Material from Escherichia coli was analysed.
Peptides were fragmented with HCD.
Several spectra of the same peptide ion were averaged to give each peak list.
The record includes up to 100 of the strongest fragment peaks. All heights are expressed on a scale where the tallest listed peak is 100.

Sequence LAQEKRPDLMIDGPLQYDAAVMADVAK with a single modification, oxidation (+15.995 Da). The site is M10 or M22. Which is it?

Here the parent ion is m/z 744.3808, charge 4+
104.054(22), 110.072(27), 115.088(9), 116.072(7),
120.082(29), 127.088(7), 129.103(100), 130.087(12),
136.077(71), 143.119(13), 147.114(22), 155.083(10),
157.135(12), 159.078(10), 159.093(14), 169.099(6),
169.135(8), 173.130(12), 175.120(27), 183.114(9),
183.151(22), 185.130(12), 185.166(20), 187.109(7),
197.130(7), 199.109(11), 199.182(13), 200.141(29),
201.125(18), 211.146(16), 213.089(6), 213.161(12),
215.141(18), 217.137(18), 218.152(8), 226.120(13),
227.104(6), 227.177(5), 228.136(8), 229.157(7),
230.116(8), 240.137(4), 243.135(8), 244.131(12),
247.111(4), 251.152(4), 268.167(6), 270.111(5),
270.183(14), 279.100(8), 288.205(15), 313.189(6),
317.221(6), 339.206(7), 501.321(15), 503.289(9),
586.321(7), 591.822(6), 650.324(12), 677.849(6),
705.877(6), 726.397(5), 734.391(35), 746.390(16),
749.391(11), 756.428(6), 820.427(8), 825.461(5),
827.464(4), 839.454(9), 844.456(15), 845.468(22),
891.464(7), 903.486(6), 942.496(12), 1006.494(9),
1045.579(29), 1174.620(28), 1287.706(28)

Answer: M22 (LAQEKRPDLMIDGPLQYDAAVM(ox)ADVAK). Placement on M22 fits y6+ at 650.324, b13++ at 734.391 and y7+ at 749.391; placement on M10 does not.

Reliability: 0.99
Peaks accounted for: 104.054 [M immonium] | 129.103 [y1-H2O+] | 130.087 [y1-NH3+] | 136.077 [Y immonium] | 147.114 [y1+] | 157.135 [a2+] | 185.130 [b2+] | 200.141 [y2-H2O+] | 201.125 [y2-NH3+] | 218.152 [y2+] | 268.167 [internal GPL] | 270.111 [internal DGP] | 313.189 [b3+] | 317.221 [y3+] | 339.206 [internal PLQ] | 503.289 [y5+] | 586.321 [y6-CH4SO+] | 591.822 [b10++] | 650.324 [y6+] | 705.877 [b12++] | 734.391 [b13++] | 749.391 [y7+] | 756.428 [y8-CH4SO+] | 820.427 [y8+] | 827.464 [y9-CH4SO+] | 839.454 [b15++] | 891.464 [y9+] | 903.486 [b16++] | 942.496 [y10-CH4SO+] | 1006.494 [y10+]